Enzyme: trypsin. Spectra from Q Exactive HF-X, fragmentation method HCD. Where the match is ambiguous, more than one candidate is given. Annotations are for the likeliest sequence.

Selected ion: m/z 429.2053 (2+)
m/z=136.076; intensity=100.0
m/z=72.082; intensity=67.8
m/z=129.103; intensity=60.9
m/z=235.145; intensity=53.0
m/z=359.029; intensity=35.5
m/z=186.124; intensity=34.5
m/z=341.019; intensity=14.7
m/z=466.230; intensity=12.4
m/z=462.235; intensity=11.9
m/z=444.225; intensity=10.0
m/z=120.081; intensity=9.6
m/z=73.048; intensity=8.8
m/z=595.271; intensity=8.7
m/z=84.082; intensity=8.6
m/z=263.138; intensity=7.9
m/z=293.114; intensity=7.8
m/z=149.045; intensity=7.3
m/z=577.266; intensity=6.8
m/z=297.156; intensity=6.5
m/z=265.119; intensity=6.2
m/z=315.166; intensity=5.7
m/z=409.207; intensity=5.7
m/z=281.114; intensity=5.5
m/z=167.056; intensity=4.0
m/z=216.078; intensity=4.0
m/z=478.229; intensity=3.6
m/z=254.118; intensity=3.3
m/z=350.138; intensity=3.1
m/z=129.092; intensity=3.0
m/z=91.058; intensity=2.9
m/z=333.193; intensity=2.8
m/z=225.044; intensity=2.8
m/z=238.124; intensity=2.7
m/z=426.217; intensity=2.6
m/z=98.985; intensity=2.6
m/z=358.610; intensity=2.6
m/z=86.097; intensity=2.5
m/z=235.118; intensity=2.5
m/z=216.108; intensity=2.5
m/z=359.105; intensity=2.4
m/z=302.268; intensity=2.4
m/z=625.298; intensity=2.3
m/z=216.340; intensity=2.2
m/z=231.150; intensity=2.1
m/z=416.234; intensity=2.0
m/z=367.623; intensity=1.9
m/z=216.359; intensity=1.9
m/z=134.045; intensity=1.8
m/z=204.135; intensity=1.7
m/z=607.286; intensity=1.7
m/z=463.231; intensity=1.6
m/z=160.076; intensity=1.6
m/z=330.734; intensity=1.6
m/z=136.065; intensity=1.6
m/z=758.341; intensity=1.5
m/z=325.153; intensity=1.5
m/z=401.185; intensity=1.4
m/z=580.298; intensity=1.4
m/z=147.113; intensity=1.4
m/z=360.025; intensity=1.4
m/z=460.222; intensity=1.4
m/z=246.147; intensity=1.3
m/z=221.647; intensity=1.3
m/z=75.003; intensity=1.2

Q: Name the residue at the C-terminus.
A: Aspartate, D.

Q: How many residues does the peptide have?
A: 7 amino acid residues.

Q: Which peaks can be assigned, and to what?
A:
| m/z | ion |
|---|---|
| 134.05 | y1 +D |
| 281.11 | y2 +F |
| 409.21 | y3 +K |
| 466.23 | y4 +G |
| 595.27 | y5 +E |
| 758.34 | y6 +Y |
| 263.14 | b2 +VY |
| 577.27 | y5-H2O |
| 235.15 | a2 |
| 186.12 | int GK |
| 265.12 | int YE-CO |
| 293.11 | int YE |
| 297.16 | int EGK-H2O |
| 315.17 | int EGK |
| 333.19 | int GKF |
| 462.24 | int EGKF |
| 478.23 | int YEGK |
| 72.08 | imm V |
| 84.08 | imm K-NH3 |
| 120.08 | imm F |
| 136.08 | imm Y |

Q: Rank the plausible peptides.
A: VYEGKFD (99%)

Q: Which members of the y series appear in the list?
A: y1, y2, y3, y4, y5 and y6.